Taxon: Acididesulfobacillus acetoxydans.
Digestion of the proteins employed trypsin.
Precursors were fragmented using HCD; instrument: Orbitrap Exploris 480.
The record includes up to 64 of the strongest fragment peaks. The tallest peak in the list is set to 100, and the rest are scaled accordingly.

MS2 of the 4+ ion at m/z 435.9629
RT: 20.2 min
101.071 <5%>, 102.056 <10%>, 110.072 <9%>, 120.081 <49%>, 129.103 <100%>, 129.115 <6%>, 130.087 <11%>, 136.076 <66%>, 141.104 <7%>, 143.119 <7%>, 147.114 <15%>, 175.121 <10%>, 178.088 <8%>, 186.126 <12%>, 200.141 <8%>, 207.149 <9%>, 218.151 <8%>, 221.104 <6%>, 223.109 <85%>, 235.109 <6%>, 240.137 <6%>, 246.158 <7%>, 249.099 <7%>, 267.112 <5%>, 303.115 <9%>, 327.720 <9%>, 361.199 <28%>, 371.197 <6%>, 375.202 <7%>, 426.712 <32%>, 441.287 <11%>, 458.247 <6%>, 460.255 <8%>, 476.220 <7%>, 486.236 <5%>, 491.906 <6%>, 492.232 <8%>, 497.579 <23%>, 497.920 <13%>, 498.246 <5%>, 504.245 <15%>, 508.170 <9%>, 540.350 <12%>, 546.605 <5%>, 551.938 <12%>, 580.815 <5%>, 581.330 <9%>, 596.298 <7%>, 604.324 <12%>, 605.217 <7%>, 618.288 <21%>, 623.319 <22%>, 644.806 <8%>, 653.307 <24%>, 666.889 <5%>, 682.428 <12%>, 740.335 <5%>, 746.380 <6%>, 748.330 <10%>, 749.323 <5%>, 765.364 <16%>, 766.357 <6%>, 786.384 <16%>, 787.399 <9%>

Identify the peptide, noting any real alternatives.
1. SYGKDFEKYYQNAK: high, 99%

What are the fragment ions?
101.07: Q immonium
102.06: E immonium
120.08: F immonium
129.10: y1-H2O
130.09: y1-NH3
136.08: Y immonium
147.11: y1
200.14: y2-H2O
218.15: y2
223.11: a2
460.26: y4
497.58: y12^3
551.94: y13^3
623.32: y5
644.81: y10-NH3^2
653.31: y10^2
786.38: y6

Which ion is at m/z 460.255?
Ion y4 is the peak at m/z 460.255: the last 4 residues (QNAK), charge 1+.

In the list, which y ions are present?
y1, y2, y4, y5, y6, y10, y12 and y13.

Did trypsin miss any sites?
2 missed: after K4 and K8.